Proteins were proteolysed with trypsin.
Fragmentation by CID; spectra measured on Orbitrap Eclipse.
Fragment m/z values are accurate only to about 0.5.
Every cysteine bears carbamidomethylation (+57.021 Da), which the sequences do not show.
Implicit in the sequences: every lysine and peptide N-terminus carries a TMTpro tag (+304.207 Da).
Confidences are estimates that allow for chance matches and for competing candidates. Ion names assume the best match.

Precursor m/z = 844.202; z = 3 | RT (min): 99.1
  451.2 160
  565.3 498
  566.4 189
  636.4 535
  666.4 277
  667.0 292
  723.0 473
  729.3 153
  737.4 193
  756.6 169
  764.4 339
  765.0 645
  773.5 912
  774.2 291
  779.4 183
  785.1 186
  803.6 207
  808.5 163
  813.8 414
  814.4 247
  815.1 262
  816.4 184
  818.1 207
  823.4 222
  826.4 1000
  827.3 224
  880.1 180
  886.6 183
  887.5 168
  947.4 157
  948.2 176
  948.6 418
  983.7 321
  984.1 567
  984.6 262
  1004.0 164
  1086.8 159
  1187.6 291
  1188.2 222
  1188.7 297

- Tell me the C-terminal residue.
  Lysine (K)

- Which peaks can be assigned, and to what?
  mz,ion
451.2,y1 +K
565.3,y3 +GG
636.4,y4 +A
773.5,y5 +H
886.6,y6 +L
1086.8,y8 +TV
764.4,y12(2+)
813.8,y13(2+) +V
737.4,b1 +K
666.4,b7(2+)
723.0,b8(2+) +L
823.4,b10(2+) +TV
880.1,b11(2+) +L
948.6,b12(2+) +H
983.7,b13(2+) +A
566.4,y3 iso1

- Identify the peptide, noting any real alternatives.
  KPAVEVVLTVLHAGGK
Match probability: 99%

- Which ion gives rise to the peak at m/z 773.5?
  The peak at m/z 773.5 is y5: the last 5 residues (HAGGK), charge 1+.